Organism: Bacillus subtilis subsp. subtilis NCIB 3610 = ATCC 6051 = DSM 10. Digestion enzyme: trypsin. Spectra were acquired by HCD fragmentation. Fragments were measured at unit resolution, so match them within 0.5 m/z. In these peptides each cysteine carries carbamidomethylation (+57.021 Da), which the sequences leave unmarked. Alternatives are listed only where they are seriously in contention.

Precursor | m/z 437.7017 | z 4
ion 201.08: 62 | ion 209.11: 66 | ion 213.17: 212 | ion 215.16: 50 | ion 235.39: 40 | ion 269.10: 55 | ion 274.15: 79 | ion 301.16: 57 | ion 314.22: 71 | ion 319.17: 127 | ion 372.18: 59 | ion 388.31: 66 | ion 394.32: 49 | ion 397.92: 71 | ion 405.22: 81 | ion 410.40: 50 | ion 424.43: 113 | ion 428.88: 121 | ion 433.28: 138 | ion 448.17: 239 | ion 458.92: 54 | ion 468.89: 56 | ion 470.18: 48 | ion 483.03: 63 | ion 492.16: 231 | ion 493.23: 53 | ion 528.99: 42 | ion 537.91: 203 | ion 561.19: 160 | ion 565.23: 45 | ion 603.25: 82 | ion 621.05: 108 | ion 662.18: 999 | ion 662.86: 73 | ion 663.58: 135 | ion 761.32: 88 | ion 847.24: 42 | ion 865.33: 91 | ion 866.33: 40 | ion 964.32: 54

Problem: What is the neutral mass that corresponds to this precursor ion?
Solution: 1746.778 Da, i.e. (m/z − 1.00728) × 4.

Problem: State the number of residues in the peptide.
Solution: It has 15 residues.

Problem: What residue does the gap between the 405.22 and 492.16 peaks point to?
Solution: The gap comes to 86.94. The residue that fits is serine (S), residue mass 87.03.

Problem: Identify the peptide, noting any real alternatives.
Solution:
- YHPHGDSAVYESMVR [almost certain]

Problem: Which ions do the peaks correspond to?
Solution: y2 274.15; y3 405.22; y4 492.16; b2 301.16; b8 865.33; b9 964.32; y5-18 603.25; b8-18 847.24; y4 M+1 493.23